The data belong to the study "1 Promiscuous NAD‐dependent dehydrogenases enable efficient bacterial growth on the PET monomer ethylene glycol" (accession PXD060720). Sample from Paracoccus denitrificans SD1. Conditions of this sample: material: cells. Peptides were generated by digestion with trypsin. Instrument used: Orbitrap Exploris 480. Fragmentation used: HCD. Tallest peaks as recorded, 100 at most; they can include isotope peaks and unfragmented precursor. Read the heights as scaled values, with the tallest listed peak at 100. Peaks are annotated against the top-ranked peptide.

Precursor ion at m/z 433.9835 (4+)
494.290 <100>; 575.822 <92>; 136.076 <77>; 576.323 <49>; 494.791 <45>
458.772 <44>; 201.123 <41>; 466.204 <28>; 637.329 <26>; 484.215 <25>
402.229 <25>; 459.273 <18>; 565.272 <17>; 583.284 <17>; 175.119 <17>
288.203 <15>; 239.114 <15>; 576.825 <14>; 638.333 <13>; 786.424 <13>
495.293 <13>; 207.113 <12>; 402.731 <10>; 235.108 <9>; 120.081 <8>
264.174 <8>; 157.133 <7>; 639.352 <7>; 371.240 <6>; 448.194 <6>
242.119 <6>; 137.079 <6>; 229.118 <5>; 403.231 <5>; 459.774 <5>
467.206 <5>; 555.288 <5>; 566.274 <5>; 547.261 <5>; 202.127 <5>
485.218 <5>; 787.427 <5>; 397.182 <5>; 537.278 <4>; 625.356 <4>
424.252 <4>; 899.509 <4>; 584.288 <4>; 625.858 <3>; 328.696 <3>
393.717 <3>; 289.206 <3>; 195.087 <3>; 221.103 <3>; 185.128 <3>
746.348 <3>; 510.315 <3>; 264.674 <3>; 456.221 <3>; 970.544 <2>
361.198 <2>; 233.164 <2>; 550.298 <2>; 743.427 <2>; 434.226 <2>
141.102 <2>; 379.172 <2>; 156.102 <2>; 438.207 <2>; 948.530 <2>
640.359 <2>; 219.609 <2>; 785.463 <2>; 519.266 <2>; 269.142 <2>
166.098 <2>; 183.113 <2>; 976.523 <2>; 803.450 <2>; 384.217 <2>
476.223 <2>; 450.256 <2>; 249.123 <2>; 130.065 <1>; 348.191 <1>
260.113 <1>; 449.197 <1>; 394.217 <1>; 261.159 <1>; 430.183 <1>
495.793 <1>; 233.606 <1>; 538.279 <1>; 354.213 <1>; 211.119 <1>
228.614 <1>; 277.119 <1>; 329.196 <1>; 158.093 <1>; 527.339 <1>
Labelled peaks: 120.08 -> imm. F, 136.08 -> imm. Y, 137.08 -> imm. Y M+1, 157.13 -> int. AI-CO, 158.09 -> y(1)-NH3, 175.12 -> y(1), 185.13 -> int. AI, 207.11 -> int. YA-CO, 211.12 -> a(2), 221.10 -> b(2)-H2O, 233.16 -> int. IF-CO, 233.61 -> b(5)-H2O++, 235.11 -> int. YA, 239.11 -> b(2), 249.12 -> int. FE-CO, 261.16 -> int. IF, 264.17 -> y(4)++, 264.67 -> y(4)++ M+1, 277.12 -> int. FE, 328.70 -> y(5)++, 329.20 -> y(5)++ M+1, 348.19 -> int. YAI, 354.21 -> y(3)-NH3, 371.24 -> y(3), 379.17 -> b(4)-H2O, 384.22 -> y(9)+++, 393.72 -> y(6)-NH3++, 394.22 -> y(6)-NH3++ M+1, 397.18 -> b(4), 402.23 -> y(6)++, 402.73 -> y(6)++ M+1, 403.23 -> y(6)++ M+2, 450.26 -> y(7)-NH3++, 456.22 -> a(5), 458.77 -> y(7)++, 459.27 -> y(7)++ M+1, 459.77 -> y(7)++ M+2, 466.20 -> b(5)-H2O, 467.21 -> b(5)-H2O M+1, 484.22 -> b(5), 485.22 -> b(5) M+1, 494.29 -> y(8)++, 494.79 -> y(8)++ M+1, 495.29 -> y(8)++ M+2, 495.79 -> y(8)++ M+3, 510.32 -> y(4)-NH3, 527.34 -> y(4), 555.29 -> a(6), 565.27 -> b(6)-H2O, 566.27 -> b(6)-H2O M+1, 575.82 -> y(9)++, 576.32 -> y(9)++ M+1, 576.83 -> y(9)++ M+2, 583.28 -> b(6), 584.29 -> b(6) M+1, 625.36 -> y(10)++, 625.86 -> y(10)++ M+1, 639.35 -> y(5)-NH3, 640.36 -> y(5)-NH3 M+1, 746.35 -> b(7), 786.42 -> y(6)-NH3, 787.43 -> y(6)-NH3 M+1, 803.45 -> y(6), 899.51 -> y(7)-NH3, 970.54 -> y(8)-NH3
Peptide candidates:
1. HTTGSVYAIFERPVR	0.99
PTMs: none | Molecular formula: C78H121N23O22 | Precursor mass error: -0.4 ppm | Share of listed intensity explained: 82% | Backbone bonds with an ion: 11 of 14 | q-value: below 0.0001 | Protein: Glucose-methanol-choline oxidoreductase (Pden_4710, A1BB77) | Organism: Paracoccus denitrificans | Neutral mass: 1731.905 Da